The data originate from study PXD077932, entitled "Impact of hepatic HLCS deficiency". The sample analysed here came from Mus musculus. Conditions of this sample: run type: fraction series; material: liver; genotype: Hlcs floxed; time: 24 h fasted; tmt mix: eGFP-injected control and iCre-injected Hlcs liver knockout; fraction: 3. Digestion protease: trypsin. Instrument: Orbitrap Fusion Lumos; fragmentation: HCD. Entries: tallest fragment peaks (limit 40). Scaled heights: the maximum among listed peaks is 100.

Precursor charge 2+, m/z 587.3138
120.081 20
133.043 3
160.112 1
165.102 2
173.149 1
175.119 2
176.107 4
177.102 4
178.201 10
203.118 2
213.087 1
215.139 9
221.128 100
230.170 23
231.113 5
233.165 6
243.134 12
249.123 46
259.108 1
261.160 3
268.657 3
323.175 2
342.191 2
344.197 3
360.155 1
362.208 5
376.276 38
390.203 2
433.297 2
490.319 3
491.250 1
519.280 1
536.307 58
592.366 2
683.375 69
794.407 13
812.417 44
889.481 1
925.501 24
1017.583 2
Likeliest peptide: TFLEFC(+57.02)K(+229.16)
Confidence: almost certain
Mods: carbamidomethylation on C6 and a TMT 6/10/11-plex tag on K7
Molecular formula: C52[13C]4H85N10[15N]O14S
Mass error: +2.4 ppm
Intensity explained: 92%
Bonds covered: 5 of 6
From protein: Putative helicase MOV-10 (Mov10, P23249)
Organism: Mus musculus
Order taken from the database: T1-F2
Peak annotations: y1 at 376.276 | y2 at 536.307 | y3 at 683.375 | y4 at 812.417 | y5 at 925.501 | b2 at 249.123 | b3 at 362.208 | b4 at 491.250 | y2-NH3 at 519.280 | y4-H2O at 794.407 | b2-H2O at 231.113 | b3-H2O at 344.197 | a2 at 221.128 | int LE-CO at 215.139 | int FL-CO at 233.165 | int LE at 243.134 | int FL at 261.160 | int FLE at 390.203 | F immonium at 120.081 | C(cam) immonium at 133.043 | cleaved tag at 230.170